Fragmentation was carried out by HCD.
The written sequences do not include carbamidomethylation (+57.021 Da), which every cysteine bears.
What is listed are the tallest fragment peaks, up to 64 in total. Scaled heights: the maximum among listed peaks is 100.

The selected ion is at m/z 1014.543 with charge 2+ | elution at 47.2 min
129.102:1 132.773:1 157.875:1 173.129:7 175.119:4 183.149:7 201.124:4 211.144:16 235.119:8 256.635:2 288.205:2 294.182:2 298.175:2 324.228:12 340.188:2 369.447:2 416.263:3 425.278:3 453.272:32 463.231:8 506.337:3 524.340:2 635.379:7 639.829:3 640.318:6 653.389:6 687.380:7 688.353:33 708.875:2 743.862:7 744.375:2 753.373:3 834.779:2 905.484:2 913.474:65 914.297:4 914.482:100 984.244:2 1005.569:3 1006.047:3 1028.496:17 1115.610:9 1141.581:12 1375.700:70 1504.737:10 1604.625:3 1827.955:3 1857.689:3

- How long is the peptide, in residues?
  Residues: 18.

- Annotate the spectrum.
  914.48 y_16++, 1375.70 y_12, 913.47 y_8, 688.35 y_12++, 453.27 int. PLLE, 1028.50 y_9, 211.14 int. PL, 1141.58 y_10, 324.23 int. PLL, 1504.74 y_13, 1115.61 b_10, 463.23 int. PHLD, 235.12 int. PH, 743.86 y_13-H2O++, 183.15 int. PL-CO, 635.38 b_6-H2O, 687.38 y_6, 173.13 a_2, 653.39 b_6, 201.12 b_2, 175.12 y_1, 1827.96 y_16, 506.34 b_5-H2O, 639.83 y_11++, 416.26 y_3, 1006.05 parent-NH3++, 905.48 y_16-H2O++, 298.18 b_3, 288.21 y_2, 524.34 b_5, 340.19 int. LEP

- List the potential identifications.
  TVPLLEPHLDPEAAEQIR, almost certain, 99%

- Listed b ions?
  b2, b3, b5, b6 and b10.